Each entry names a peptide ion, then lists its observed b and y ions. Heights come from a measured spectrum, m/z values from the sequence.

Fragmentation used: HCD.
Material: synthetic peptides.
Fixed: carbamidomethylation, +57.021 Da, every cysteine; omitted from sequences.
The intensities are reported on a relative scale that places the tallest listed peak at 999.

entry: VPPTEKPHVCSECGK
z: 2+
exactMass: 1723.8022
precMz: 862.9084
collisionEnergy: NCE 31
msms:
  - [197.128, 139, "b2"]
  - [204.134, 13, "y2"]
  - [294.181, 10, "b3"]
  - [364.165, 70, "y3"]
  - [524.271, 41, "b5"]
  - [580.240, 31, "y5"]
  - [652.366, 31, "b6"]
  - [716.321, 14, "y12 2+"]
  - [740.270, 67, "y6"]
  - [764.848, 180, "y13 2+"]
  - [789.856, 12, "b14 2+"]
  - [813.374, 999, "y14 2+"]
  - [839.339, 34, "y7"]
  - [886.478, 34, "b8"]
  - [976.398, 27, "y8"]
  - [985.547, 23, "b9"]
  - [1073.450, 298, "y9"]
  - [1201.545, 47, "y10"]
  - [1330.588, 17, "y11"]
  - [1361.652, 15, "b12"]
  - [1431.635, 28, "y12"]
  - [1528.688, 315, "y13"]

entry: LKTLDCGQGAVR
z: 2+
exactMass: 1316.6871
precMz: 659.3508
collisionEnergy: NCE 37
msms:
  - [175.119, 716, "y1"]
  - [242.186, 263, "b2"]
  - [343.234, 151, "b3"]
  - [402.246, 130, "y4"]
  - [587.326, 234, "y6"]
  - [602.809, 143, "y11 2+"]
  - [747.357, 736, "y7"]
  - [862.384, 483, "y8"]
  - [975.468, 498, "y9"]
  - [1076.515, 999, "y10"]

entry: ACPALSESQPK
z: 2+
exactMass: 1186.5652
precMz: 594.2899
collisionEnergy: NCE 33
msms:
  - [147.113, 167, "y1"]
  - [232.075, 573, "b2"]
  - [244.166, 220, "y2"]
  - [329.128, 38, "b3"]
  - [400.165, 70, "b4"]
  - [459.256, 101, "y4"]
  - [478.756, 999, "y9 2+"]
  - [513.249, 39, "b5"]
  - [558.771, 81, "y10 2+"]
  - [588.299, 109, "y5"]
  - [675.331, 318, "y6"]
  - [788.415, 307, "y7"]
  - [859.452, 173, "y8"]
  - [956.505, 950, "y9"]

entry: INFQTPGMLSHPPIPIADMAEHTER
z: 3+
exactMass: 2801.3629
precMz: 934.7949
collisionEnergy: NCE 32
msms:
  - [175.119, 119, "y1"]
  - [228.134, 625, "b2"]
  - [375.203, 174, "b3"]
  - [503.261, 49, "b4"]
  - [542.268, 170, "y4"]
  - [604.309, 78, "b5"]
  - [635.298, 141, "y11 2+"]
  - [671.311, 51, "y5"]
  - [740.367, 48, "y13 2+"]
  - [742.348, 77, "y6"]
  - [788.893, 638, "y14 2+"]
  - [857.422, 73, "y15 2+"]
  - [873.388, 242, "y7"]
  - [900.939, 100, "y16 2+"]
  - [957.481, 54, "y17 2+"]
  - [988.415, 52, "y8"]
  - [1051.511, 81, "y19 2+"]
  - [1059.452, 109, "y9"]
  - [1100.038, 999, "y20 2+"]
  - [1150.562, 267, "y21 2+"]
  - [1214.591, 72, "y22 2+"]
  - [1269.589, 459, "y11"]
  - [1288.125, 124, "y23 2+"]
  - [1479.726, 182, "y13"]
  - [1576.779, 908, "y14"]
  - [1713.838, 43, "y15"]

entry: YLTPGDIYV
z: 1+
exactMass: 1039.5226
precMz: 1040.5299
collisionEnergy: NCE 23
msms:
  - [647.304, 101, "b6"]
  - [663.335, 999, "y6"]
  - [760.388, 403, "b7"]
  - [764.383, 264, "y7"]
  - [923.451, 153, "b8"]

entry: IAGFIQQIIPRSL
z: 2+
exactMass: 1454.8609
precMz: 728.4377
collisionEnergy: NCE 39
msms:
  - [132.102, 57, "y1"]
  - [185.128, 391, "b2"]
  - [219.134, 28, "y2"]
  - [242.150, 666, "b3"]
  - [375.235, 58, "y3"]
  - [389.218, 212, "b4"]
  - [472.288, 999, "y4"]
  - [502.302, 28, "b5"]
  - [585.372, 407, "y5"]
  - [630.361, 27, "b6"]
  - [698.456, 335, "y6"]
  - [758.420, 57, "b7"]
  - [826.515, 401, "y7"]
  - [954.573, 636, "y8"]
  - [1067.657, 300, "y9"]
  - [1214.726, 37, "y10"]
  - [1271.747, 170, "y11"]
  - [1342.784, 68, "y12"]

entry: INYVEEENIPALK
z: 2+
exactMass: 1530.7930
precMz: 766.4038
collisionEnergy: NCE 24
msms:
  - [147.113, 106, "y1"]
  - [228.134, 736, "b2"]
  - [260.197, 59, "y2"]
  - [331.234, 40, "y3"]
  - [391.198, 704, "b3"]
  - [428.287, 999, "y4"]
  - [490.266, 146, "b4"]
  - [541.371, 55, "y5"]
  - [571.309, 19, "y10 2+"]
  - [619.309, 47, "b5"]
  - [652.840, 76, "y11 2+"]
  - [655.414, 98, "y6"]
  - [709.862, 29, "y12 2+"]
  - [748.351, 200, "b6"]
  - [784.456, 136, "y7"]
  - [877.394, 36, "b7"]
  - [913.499, 265, "y8"]
  - [991.437, 64, "b8"]
  - [1042.542, 560, "y9"]
  - [1104.521, 89, "b9"]
  - [1141.610, 270, "y10"]
  - [1304.673, 201, "y11"]
  - [1418.716, 37, "y12"]

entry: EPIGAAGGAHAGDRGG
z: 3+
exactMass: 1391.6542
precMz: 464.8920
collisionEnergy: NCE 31
msms:
  - [133.061, 10, "y2"]
  - [227.103, 14, "b2"]
  - [289.162, 38, "y3"]
  - [335.157, 153, "y7 2+"]
  - [370.675, 37, "y8 2+"]
  - [399.186, 61, "y9 2+"]
  - [404.189, 5, "y4"]
  - [427.697, 308, "y10 2+"]
  - [461.210, 133, "y5"]
  - [463.215, 629, "y11 2+"]
  - [498.734, 214, "y12 2+"]
  - [527.245, 999, "y13 2+"]
  - [532.247, 207, "y6"]
  - [583.787, 176, "y14 2+"]
  - [669.306, 123, "y7"]
  - [740.343, 24, "y8"]
  - [797.365, 34, "y9"]
  - [854.386, 76, "y10"]
  - [925.423, 28, "y11"]
  - [996.461, 6, "y12"]

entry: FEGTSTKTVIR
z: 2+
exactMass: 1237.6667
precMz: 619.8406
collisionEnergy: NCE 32
msms:
  - [175.119, 239, "y1"]
  - [277.118, 460, "b2"]
  - [288.203, 84, "y2"]
  - [334.140, 167, "b3"]
  - [359.235, 22, "y6 2+"]
  - [387.271, 86, "y3"]
  - [402.751, 110, "y7 2+"]
  - [435.187, 47, "b4"]
  - [453.274, 131, "y8 2+"]
  - [481.785, 848, "y9 2+"]
  - [488.319, 305, "y4"]
  - [546.306, 492, "y10 2+"]
  - [616.414, 246, "y5"]
  - [623.267, 118, "b6"]
  - [717.462, 298, "y6"]
  - [804.494, 539, "y7"]
  - [905.541, 163, "y8"]
  - [962.563, 999, "y9"]
  - [1091.605, 117, "y10"]